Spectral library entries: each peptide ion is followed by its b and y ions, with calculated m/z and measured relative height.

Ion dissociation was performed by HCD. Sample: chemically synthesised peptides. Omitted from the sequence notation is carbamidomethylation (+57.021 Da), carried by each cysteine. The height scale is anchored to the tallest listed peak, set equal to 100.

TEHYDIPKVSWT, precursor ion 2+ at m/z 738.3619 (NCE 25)
1245.626:5 <y10>
1170.579:10 <b10>
1108.567:27 <y9>
1083.547:13 <b9>
984.479:4 <b8>
945.504:15 <y8>
856.384:3 <b7>
830.477:12 <y7>
759.331:62 <b6>
717.393:48 <y6>
687.838:8 <y11++>
678.833:30 <b11++>
646.247:22 <b5>
623.317:100 <y10++>
620.340:2 <y5>
585.793:5 <b10++>
542.277:5 <b9++>
531.220:12 <b4>
492.245:3 <y4>
393.177:5 <y3>
368.156:29 <b3>
306.145:12 <y2>
231.098:3 <b2>
120.066:3 <y1>

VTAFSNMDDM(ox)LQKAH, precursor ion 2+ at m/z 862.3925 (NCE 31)
1568.708:9 <b14>
1523.662:8 <y13>
1452.625:10 <y12>
1305.556:47 <y11>
1218.524:29 <y10>
1104.481:20 <y9>
981.398:6 <b9>
973.441:33 <y8>
858.414:19 <y7>
812.858:26 <y14++>
762.334:38 <y13++>
743.387:14 <y6>
726.816:22 <y12++>
653.282:33 <y11++>
609.766:11 <y10++>
596.352:10 <y5>
506.261:6 <b5>
483.267:14 <y4>
419.229:12 <b4>
355.209:34 <y3>
272.160:18 <b3>
227.114:34 <y2>
201.123:25 <b2>
156.077:100 <y1>

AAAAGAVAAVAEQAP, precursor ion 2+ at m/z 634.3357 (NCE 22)
1152.601:55 <b14>
1081.564:23 <b13>
983.516:7 <y11>
953.505:13 <b12>
824.462:21 <b11>
753.425:37 <b10>
685.352:5 <y7>
654.357:24 <b9>
614.314:5 <y6>
583.320:27 <b8>
515.246:10 <y5>
512.283:32 <b7>
413.214:22 <b6>
342.177:7 <b5>
315.166:4 <y3>
285.156:11 <b4>
214.119:8 <b3>
187.108:30 <y2>
143.081:6 <b2>
116.071:100 <y1>

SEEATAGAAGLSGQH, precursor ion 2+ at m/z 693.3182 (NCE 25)
1169.555:7 <y13>
1045.480:2 <b12>
1040.512:17 <y12>
969.475:38 <y11>
958.448:3 <b11>
868.427:53 <y10>
845.364:3 <b10>
797.390:100 <y9>
788.342:9 <b9>
740.369:22 <y8>
717.305:12 <b8>
669.331:53 <y7>
646.268:8 <b7>
598.294:59 <y6>
589.246:19 <b6>
585.281:12 <y13++>
541.273:10 <y5>
520.760:3 <y12++>
518.209:21 <b5>
485.241:4 <y11++>
428.189:40 <y4>
417.162:38 <b4>
346.124:52 <b3>
341.157:22 <y3>
217.082:56 <b2>
156.077:13 <y1>